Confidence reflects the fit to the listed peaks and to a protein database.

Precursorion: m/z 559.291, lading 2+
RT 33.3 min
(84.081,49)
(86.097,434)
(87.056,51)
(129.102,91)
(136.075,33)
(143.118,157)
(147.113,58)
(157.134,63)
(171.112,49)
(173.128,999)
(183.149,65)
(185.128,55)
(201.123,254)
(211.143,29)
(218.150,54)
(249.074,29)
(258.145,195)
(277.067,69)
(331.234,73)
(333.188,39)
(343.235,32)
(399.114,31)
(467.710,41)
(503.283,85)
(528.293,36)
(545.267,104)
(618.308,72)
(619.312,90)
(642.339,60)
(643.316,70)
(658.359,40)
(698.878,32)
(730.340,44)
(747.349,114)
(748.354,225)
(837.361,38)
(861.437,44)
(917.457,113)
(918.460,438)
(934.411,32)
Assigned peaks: 84.081 is immonium K-NH3, 86.097 is immonium L/I, 129.102 is y1-H2O+, 143.118 is int(LG-CO), 147.113 is y1+, 157.134 is int(LA-CO), 171.112 is int(LG), 173.128 is a2+, 185.128 is int(LA), 201.123 is b2+, 218.150 is y2+, 258.145 is b3+, 331.234 is y3+, 503.283 is y5+, 618.308 is y6+, 747.349 is y7+, 917.457 is y9+
Peptide: SLGIEDGDLAK
Certainty: 99%
Modifications: none
Molecular formula: C47H80N12O19
Share of listed intensity explained: 64%
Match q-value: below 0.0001
Precursor neutral mass: 1116.567 Da

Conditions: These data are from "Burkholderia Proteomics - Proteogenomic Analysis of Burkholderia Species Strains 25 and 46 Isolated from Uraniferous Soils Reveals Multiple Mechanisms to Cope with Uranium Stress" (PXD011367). organism=Burkholderia sp. H5.7(2011). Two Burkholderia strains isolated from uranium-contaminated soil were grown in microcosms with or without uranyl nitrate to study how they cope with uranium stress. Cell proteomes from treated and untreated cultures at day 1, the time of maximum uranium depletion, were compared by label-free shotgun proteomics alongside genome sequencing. Conditions of this sample: strain: SRS-46; genome: SAMN08567954; material: cells; treatment: uranyl nitrate; dose: 1000 µM uranium; time: 1 day; medium: 4 M medium with 0.04% yeast extract. Enzymatic digestion was performed using trypsin. The instrument was Q Exactive.